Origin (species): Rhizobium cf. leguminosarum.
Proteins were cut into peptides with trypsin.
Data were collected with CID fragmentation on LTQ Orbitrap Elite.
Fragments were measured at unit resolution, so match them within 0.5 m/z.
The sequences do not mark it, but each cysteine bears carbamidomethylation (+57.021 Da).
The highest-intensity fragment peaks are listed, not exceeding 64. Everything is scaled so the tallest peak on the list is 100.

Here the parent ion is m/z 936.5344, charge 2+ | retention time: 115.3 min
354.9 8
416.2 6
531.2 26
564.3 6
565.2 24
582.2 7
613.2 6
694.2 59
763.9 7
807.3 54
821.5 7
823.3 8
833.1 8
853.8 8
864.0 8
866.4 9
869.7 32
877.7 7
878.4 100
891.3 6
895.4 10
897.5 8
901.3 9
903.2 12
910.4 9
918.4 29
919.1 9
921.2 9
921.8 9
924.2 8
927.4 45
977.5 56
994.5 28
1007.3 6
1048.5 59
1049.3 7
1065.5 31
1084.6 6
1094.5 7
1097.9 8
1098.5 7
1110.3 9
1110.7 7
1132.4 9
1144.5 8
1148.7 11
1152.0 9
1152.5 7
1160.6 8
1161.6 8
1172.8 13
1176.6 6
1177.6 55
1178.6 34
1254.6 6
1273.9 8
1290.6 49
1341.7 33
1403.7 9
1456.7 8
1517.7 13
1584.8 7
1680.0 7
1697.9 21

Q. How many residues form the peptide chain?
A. Length: 16 residues.

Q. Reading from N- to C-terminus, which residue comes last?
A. R, that is, arginine.

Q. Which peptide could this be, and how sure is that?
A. QLLNIIEAVALYDQIR
Reliability: 0.99

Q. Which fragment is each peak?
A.
y3: 416.2
y4: 531.2
b5-H2O: 564.3
b5-NH3: 565.2
b5: 582.2
y5: 694.2
y6: 807.3
y7: 878.4
b8: 895.4
parent-H2O 2+: 927.4
y8: 977.5
b9: 994.5
y9: 1048.5
y9 iso1: 1049.3
b10: 1065.5
b11-H2O: 1160.6
y10: 1177.6
y11: 1290.6
b12: 1341.7
y12: 1403.7
b13: 1456.7
y13: 1517.7
b14: 1584.8
b15: 1697.9

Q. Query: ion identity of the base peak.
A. At m/z 878.4 the ion is y7, which denotes the last 7 residues (ALYDQIR), charge 1+.